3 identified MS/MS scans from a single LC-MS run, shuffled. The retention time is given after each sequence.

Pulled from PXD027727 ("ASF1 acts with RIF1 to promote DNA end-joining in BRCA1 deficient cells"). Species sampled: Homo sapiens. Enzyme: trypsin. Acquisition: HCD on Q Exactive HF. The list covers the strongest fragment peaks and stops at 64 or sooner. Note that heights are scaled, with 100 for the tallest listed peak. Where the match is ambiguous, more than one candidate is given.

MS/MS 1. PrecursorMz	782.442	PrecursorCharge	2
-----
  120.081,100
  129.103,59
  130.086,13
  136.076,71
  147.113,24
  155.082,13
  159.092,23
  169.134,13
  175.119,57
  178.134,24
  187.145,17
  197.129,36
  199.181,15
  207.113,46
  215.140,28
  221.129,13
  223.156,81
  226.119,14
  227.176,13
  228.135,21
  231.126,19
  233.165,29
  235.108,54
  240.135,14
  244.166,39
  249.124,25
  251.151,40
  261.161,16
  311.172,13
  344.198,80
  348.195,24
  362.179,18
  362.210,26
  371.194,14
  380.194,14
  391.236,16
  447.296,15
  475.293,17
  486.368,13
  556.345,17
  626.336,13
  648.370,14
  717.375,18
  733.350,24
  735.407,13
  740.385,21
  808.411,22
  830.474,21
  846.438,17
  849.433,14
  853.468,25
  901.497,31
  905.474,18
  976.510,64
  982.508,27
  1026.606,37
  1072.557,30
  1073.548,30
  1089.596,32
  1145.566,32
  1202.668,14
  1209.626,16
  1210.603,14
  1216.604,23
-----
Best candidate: ITFLIAQEKEFPK [secure]
Peaks accounted for:
-----
  120.081,100 (imm. F)
  129.103,59 (y1-H2O)
  130.086,13 (y1-NH3)
  136.076,71 (n/a)
  147.113,24 (y1)
  155.082,13 (n/a)
  159.092,23 (n/a)
  169.134,13 (n/a)
  175.119,57 (n/a)
  178.134,24 (n/a)
  187.145,17 (a2)
  197.129,36 (b2-H2O)
  199.181,15 (n/a)
  207.113,46 (n/a)
  215.140,28 (b2)
  221.129,13 (n/a)
  223.156,81 (n/a)
  226.119,14 (n/a)
  227.176,13 (n/a)
  228.135,21 (n/a)
  231.126,19 (n/a)
  233.165,29 (n/a)
  235.108,54 (n/a)
  240.135,14 (n/a)
  244.166,39 (y2)
  249.124,25 (n/a)
  251.151,40 (n/a)
  261.161,16 (n/a)
  311.172,13 (n/a)
  344.198,80 (b3-H2O)
  348.195,24 (n/a)
  362.179,18 (n/a)
  362.210,26 (b3)
  371.194,14 (n/a)
  380.194,14 (n/a)
  391.236,16 (y3)
  447.296,15 (a4)
  475.293,17 (b4)
  486.368,13 (n/a)
  556.345,17 (n/a)
  626.336,13 (n/a)
  648.370,14 (y5)
  717.375,18 (n/a)
  733.350,24 (n/a)
  735.407,13 (n/a)
  740.385,21 (n/a)
  808.411,22 (n/a)
  830.474,21 (n/a)
  846.438,17 (n/a)
  849.433,14 (n/a)
  853.468,25 (n/a)
  901.497,31 (n/a)
  905.474,18 (y7)
  976.510,64 (y8)
  982.508,27 (n/a)
  1026.606,37 (b9-H2O)
  1072.557,30 (n/a)
  1073.548,30 (n/a)
  1089.596,32 (y9)
  1145.566,32 (n/a)
  1202.668,14 (n/a)
  1209.626,16 (n/a)
  1210.603,14 (n/a)
  1216.604,23 (n/a)
-----
RT: 62.5 min

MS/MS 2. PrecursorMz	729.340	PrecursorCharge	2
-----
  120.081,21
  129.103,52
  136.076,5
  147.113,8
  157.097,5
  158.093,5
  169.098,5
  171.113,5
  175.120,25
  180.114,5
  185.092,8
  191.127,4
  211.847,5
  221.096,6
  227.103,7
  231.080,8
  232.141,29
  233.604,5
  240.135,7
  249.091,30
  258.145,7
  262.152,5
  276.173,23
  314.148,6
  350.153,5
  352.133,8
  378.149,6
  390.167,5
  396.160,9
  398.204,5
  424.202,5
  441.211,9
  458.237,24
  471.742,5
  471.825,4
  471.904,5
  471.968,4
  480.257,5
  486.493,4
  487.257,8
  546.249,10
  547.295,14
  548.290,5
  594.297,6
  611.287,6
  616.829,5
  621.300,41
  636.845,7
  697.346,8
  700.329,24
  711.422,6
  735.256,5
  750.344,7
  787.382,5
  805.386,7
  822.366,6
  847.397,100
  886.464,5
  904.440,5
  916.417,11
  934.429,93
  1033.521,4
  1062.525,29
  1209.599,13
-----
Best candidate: M(ox)TFKSPEYPEGR [secure]
Peaks accounted for:
-----
  120.081,21 (imm. F)
  129.103,52 (n/a)
  136.076,5 (imm. Y)
  147.113,8 (n/a)
  157.097,5 (n/a)
  158.093,5 (y1-NH3)
  169.098,5 (n/a)
  171.113,5 (n/a)
  175.120,25 (y1)
  180.114,5 (n/a)
  185.092,8 (b2-CH4SO)
  191.127,4 (n/a)
  211.847,5 (n/a)
  221.096,6 (a2)
  227.103,7 (internal-PE)
  231.080,8 (b2-H2O)
  232.141,29 (y2)
  233.604,5 (n/a)
  240.135,7 (n/a)
  249.091,30 (b2)
  258.145,7 (n/a)
  262.152,5 (n/a)
  276.173,23 (internal-FK)
  314.148,6 (n/a)
  350.153,5 (n/a)
  352.133,8 (n/a)
  378.149,6 (b3-H2O)
  390.167,5 (internal-PEY)
  396.160,9 (b3)
  398.204,5 (n/a)
  424.202,5 (y7++)
  441.211,9 (y4-NH3)
  458.237,24 (y4)
  471.742,5 (n/a)
  471.825,4 (n/a)
  471.904,5 (n/a)
  471.968,4 (n/a)
  480.257,5 (n/a)
  486.493,4 (n/a)
  487.257,8 (n/a)
  546.249,10 (n/a)
  547.295,14 (n/a)
  548.290,5 (n/a)
  594.297,6 (n/a)
  611.287,6 (b5)
  616.829,5 (n/a)
  621.300,41 (y5)
  636.845,7 (n/a)
  697.346,8 (prec-CH4SO++)
  700.329,24 (n/a)
  711.422,6 (n/a)
  735.256,5 (n/a)
  750.344,7 (y6)
  787.382,5 (n/a)
  805.386,7 (n/a)
  822.366,6 (n/a)
  847.397,100 (y7)
  886.464,5 (n/a)
  904.440,5 (n/a)
  916.417,11 (y8-H2O)
  934.429,93 (y8)
  1033.521,4 (n/a)
  1062.525,29 (y9)
  1209.599,13 (y10)
-----
RT: 34.1 min

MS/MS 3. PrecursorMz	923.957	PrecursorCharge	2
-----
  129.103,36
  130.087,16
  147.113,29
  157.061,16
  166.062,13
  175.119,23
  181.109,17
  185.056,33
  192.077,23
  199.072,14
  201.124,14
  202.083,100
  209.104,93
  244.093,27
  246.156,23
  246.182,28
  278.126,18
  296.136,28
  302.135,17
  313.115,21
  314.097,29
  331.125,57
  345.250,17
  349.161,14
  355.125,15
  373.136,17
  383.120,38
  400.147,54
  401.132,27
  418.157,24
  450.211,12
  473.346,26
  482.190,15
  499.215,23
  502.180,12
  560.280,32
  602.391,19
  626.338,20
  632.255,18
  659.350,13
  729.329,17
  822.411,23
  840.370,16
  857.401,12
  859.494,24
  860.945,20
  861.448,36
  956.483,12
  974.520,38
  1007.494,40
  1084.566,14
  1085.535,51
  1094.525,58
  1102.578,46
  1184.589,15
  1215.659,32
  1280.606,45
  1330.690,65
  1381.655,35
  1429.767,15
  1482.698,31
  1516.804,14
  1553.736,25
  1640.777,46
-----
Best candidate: SNESVDIQDQEEKVVK [secure]
Peaks accounted for:
-----
  129.103,36 (y1-H2O)
  130.087,16 (y1-NH3)
  147.113,29 (y1)
  157.061,16 (n/a)
  166.062,13 (n/a)
  175.119,23 (n/a)
  181.109,17 (n/a)
  185.056,33 (b2-NH3)
  192.077,23 (n/a)
  199.072,14 (n/a)
  201.124,14 (n/a)
  202.083,100 (b2)
  209.104,93 (n/a)
  244.093,27 (internal-NE)
  246.156,23 (n/a)
  246.182,28 (y2)
  278.126,18 (n/a)
  296.136,28 (n/a)
  302.135,17 (internal-SVD)
  313.115,21 (b3-H2O)
  314.097,29 (b3-NH3)
  331.125,57 (b3)
  345.250,17 (y3)
  349.161,14 (n/a)
  355.125,15 (internal-DQE-H2O)
  373.136,17 (internal-DQE)
  383.120,38 (n/a)
  400.147,54 (b4-H2O)
  401.132,27 (b4-NH3)
  418.157,24 (b4)
  450.211,12 (n/a)
  473.346,26 (y4)
  482.190,15 (n/a)
  499.215,23 (b5-H2O)
  502.180,12 (internal-DQEE)
  560.280,32 (n/a)
  602.391,19 (y5)
  626.338,20 (n/a)
  632.255,18 (b6)
  659.350,13 (n/a)
  729.329,17 (n/a)
  822.411,23 (n/a)
  840.370,16 (n/a)
  857.401,12 (n/a)
  859.494,24 (y7)
  860.945,20 (n/a)
  861.448,36 (n/a)
  956.483,12 (n/a)
  974.520,38 (y8)
  1007.494,40 (n/a)
  1084.566,14 (y9-H2O)
  1085.535,51 (n/a)
  1094.525,58 (n/a)
  1102.578,46 (y9)
  1184.589,15 (n/a)
  1215.659,32 (y10)
  1280.606,45 (n/a)
  1330.690,65 (y11)
  1381.655,35 (n/a)
  1429.767,15 (y12)
  1482.698,31 (n/a)
  1516.804,14 (y13)
  1553.736,25 (n/a)
  1640.777,46 (n/a)
-----
RT: 41.9 min